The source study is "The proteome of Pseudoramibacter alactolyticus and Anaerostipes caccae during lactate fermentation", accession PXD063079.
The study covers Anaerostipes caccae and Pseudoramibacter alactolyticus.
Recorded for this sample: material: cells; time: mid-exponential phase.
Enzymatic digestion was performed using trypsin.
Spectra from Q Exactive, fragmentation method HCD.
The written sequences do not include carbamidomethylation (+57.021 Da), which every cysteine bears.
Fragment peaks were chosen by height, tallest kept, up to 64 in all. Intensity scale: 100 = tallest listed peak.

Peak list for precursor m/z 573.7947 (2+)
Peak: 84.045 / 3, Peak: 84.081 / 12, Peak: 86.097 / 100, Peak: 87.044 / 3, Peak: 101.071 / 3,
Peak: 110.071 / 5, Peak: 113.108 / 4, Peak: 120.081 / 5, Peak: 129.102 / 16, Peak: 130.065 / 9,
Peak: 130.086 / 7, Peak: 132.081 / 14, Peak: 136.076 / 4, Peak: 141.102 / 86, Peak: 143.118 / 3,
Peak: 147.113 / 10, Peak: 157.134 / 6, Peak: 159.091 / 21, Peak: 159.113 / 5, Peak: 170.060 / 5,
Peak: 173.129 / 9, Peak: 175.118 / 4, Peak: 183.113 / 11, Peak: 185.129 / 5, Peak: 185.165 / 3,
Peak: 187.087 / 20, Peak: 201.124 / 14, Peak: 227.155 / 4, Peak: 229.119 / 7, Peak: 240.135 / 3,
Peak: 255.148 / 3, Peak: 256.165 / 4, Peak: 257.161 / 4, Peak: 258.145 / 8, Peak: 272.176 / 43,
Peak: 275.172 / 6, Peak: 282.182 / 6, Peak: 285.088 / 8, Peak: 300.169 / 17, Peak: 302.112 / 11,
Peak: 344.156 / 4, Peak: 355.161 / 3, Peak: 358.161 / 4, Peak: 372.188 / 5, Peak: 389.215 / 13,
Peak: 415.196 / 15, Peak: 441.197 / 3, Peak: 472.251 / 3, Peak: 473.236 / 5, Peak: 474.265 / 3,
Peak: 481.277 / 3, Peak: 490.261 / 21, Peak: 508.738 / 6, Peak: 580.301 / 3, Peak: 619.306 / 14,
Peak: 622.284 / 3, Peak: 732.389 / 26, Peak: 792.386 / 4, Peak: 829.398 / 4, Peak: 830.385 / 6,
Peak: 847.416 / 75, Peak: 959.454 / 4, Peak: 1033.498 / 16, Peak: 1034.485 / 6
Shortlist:
* LWDLETNQK - 99%
PTMs: none; Chemical formula: C51H79N13O17; Theoretical neutral mass: 1145.5717 Da; Precursor mass error: +2.8 ppm; Intensity explained: 66%; Backbone bonds with an ion: 8 of 8; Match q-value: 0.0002; Source protein: Phosphoribosylaminoimidazole-succinocarboxamide synthase (purC, B0MBN9); Position in protein: 200-208; Protein's organism: Anaerostipes caccae; Precursor neutral mass: 1145.575 Da; Order not fixed by the main ion series: none
Peak assignments: y1 at 147.113, y2 at 275.172, y3 at 389.215, y4 at 490.261, y5 at 619.306, y6 at 732.389, y7 at 847.416, y8 at 1033.498, b2 at 300.169, b3 at 415.196, y1-18 at 129.102, y1-17 at 130.086, y2-18 at 257.161, y2-17 at 258.145, y3-17 at 372.188, y4-18 at 472.251, y4-17 at 473.236, y7-18 at 829.398, y7-17 at 830.385, y8-17(2+) at 508.738, a2 at 272.176, int(DL-28) at 201.124, int(DL) at 229.119, int(WD) at 302.112, int(TNQ) at 344.156, int(DLE) at 358.161, immonium E-18 at 84.045, immonium K-17 at 84.081, immonium L/I at 86.097, immonium Q at 101.071, immonium W at 159.091